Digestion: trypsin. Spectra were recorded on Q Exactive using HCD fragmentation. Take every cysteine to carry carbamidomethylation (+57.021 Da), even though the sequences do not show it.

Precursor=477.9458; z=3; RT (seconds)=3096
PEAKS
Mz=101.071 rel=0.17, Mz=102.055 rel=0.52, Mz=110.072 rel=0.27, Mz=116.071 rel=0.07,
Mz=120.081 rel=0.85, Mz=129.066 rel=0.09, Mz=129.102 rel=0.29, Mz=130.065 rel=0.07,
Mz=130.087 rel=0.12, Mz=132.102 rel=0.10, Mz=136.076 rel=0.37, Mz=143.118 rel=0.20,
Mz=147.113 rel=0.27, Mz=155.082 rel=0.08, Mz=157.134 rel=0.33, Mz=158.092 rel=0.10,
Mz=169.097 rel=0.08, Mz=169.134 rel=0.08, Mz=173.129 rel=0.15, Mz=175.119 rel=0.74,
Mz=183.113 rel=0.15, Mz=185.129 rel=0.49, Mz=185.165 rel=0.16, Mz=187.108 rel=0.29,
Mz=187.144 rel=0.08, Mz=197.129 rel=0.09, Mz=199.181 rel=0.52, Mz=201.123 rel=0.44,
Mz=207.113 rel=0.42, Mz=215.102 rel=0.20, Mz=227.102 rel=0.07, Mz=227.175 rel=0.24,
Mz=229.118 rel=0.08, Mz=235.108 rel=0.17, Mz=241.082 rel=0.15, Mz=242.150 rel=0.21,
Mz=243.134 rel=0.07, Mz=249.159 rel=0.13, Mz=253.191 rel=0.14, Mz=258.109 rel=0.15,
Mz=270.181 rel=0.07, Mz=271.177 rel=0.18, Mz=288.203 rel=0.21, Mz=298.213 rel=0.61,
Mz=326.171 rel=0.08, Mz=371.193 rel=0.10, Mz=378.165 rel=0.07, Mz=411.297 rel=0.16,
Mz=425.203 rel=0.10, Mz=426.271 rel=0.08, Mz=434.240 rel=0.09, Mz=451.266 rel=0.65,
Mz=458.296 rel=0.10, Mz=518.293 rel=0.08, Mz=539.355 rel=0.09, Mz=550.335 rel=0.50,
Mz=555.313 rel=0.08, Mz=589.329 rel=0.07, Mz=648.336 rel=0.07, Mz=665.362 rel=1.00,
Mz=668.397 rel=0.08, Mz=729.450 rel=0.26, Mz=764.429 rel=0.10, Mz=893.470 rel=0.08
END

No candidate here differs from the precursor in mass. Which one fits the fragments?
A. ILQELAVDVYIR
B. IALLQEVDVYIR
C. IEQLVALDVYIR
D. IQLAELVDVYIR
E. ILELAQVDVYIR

It is B, IALLQEVDVYIR. b and y ions matched in the spectrum: 8 for A, 12 for B, 7 for C, 10 for D and 8 for E.

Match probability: 99%
Marked peaks: 101.071 -> immonium Q; 102.055 -> immonium E; 136.076 -> immonium Y; 157.134 -> a2; 158.092 -> y1-NH3; 175.119 -> y1; 185.129 -> b2; 187.108 -> VD-CO internal; 199.181 -> LL-CO internal; 201.123 -> EV-CO internal; 215.102 -> VD internal; 227.175 -> LL internal; 229.118 -> EV internal; 242.150 -> LQ internal; 258.109 -> QE internal; 271.177 -> y2-NH3; 288.203 -> y2; 298.213 -> b3; 371.193 -> LQE internal; 378.165 -> DVY internal; 411.297 -> b4; 426.271 -> ALLQ internal; 434.240 -> y3-NH3; 451.266 -> y3; 539.355 -> b5; 550.335 -> y4; 648.336 -> y5-NH3; 665.362 -> y5; 668.397 -> b6; 764.429 -> y6; 893.470 -> y7